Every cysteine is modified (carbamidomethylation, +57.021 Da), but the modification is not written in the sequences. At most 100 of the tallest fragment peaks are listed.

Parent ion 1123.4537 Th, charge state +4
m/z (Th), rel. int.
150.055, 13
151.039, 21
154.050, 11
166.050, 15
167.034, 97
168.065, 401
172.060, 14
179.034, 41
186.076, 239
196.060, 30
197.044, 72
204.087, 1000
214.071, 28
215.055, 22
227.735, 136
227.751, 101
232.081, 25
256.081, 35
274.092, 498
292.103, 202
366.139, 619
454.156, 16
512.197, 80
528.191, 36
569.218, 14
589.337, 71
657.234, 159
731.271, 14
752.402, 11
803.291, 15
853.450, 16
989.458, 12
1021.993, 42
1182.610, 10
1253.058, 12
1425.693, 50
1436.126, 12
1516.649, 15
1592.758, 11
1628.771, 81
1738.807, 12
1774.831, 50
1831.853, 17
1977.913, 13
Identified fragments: HexNAc-2H2O oxonium (168.07); HexNAc-H2O oxonium (186.08); HexNAc oxonium (204.09); NeuAc-H2O oxonium (274.09); NeuAc oxonium (292.10); HexHexNAc oxonium (366.14); HexHexNAcFuc oxonium (512.20); Hex2HexNAc oxonium (528.19); y5 (589.34); HexHexNAcNeuAc oxonium (657.23); y6 (752.40); y7 (853.45); Y2+Fuc^2 (989.46); y10 (1182.61); Y0 (1425.69); Y1 (1628.77); Y1+Fuc (1774.83); Y2 (1831.85); Y2+Fuc (1977.91)
Putative IDs:
1. NESLETYPLTMK, glycosylated (about 3065 Da of glycan, composition uncertain), 90%

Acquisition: For digestion, trypsin was used. Which fragmentation method? HCD.